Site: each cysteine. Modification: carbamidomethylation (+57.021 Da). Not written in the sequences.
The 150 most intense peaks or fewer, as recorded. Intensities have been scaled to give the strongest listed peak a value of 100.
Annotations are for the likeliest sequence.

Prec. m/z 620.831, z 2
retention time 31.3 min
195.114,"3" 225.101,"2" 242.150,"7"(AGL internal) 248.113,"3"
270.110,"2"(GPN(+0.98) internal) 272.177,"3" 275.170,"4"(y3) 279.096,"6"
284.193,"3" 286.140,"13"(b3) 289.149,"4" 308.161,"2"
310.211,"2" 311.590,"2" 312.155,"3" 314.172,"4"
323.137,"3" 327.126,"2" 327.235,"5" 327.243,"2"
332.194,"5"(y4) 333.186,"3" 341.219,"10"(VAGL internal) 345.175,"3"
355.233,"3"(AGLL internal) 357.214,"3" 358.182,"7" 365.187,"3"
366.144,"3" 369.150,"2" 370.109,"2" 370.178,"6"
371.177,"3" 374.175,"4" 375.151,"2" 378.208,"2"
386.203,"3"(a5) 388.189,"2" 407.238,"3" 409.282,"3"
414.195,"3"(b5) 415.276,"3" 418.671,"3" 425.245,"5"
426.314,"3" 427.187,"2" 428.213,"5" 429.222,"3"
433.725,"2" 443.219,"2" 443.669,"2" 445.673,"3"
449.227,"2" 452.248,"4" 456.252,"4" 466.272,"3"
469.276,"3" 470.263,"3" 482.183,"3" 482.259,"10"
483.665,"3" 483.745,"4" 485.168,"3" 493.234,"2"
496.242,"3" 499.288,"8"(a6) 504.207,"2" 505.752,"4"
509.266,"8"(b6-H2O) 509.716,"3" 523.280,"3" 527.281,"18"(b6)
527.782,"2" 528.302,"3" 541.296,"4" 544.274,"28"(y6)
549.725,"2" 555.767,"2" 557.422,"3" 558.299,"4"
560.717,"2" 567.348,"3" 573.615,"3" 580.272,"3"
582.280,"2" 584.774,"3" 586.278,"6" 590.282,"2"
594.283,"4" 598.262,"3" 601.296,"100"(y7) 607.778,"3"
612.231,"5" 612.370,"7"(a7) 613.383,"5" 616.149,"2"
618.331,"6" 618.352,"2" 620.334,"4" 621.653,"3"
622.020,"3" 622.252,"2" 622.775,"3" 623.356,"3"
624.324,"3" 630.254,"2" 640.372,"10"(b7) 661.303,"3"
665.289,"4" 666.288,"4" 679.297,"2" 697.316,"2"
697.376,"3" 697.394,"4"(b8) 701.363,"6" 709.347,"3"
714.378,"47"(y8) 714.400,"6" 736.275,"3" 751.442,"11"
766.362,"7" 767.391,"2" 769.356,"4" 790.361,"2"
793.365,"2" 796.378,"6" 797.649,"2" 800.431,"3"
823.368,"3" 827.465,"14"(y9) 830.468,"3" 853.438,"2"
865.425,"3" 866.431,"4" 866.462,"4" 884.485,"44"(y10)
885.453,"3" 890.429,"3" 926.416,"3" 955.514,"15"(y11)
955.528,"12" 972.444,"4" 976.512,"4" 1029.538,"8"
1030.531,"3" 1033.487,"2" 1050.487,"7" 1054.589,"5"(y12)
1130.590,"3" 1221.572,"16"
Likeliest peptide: GEVAGLLGPN(+0.98)GAGK
Confidence in the match: secure
PTMs: deamidation on N10 | Molecular formula: C53H89N15O19 | Monoisotopic mass: 1239.6459 Da | Matched intensity: 44% | Bond coverage: 9 of 13 | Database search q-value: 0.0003 | Observed mass: 1239.647 Da | Order taken from the database: G1-E2, P9-N10, A12-K14

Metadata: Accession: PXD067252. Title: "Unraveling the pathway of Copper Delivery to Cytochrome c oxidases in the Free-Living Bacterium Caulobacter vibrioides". organism=Caulobacter vibrioides NA1000. Sample details: strain: NA1000; material: whole cells. Digest: trypsin. Instrument = timsTOF Pro.